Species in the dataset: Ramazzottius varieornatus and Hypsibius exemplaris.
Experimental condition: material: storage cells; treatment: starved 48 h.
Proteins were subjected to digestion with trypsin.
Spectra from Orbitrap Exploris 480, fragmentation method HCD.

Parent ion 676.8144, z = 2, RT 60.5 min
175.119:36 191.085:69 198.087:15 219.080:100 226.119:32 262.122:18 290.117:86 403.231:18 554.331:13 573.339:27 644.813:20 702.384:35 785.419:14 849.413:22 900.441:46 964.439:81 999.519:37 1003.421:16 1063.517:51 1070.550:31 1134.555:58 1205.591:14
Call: M(+15.99)AAVDM(+15.99)EGLLDR
Confidence in the match: 99%
Elemental formula: C54H93N15O21S2; Error: +2.3 ppm; Backbone bonds with an ion: 9 of 11; Protein match: Spectrin beta chain, non-erythrocytic 5 (BV898_18576, A0A9X6NHU7); Organism: Hypsibius exemplaris; Residues the ladder does not order: G8-L9, L10-D11
Fragment assignments: y1 (175.119); a2 (191.085); b2 (219.080); b3-64 (226.119); a3 (262.122); b3 (290.117); y3 (403.231); y5 (573.339); prec-64^2 (644.813); y6 (702.384); y7-64 (785.419); y7 (849.413); y8-64 (900.441); y8 (964.439); y9-64 (999.519); y9 (1063.517); y10-64 (1070.550); y10 (1134.555); y11 (1205.591)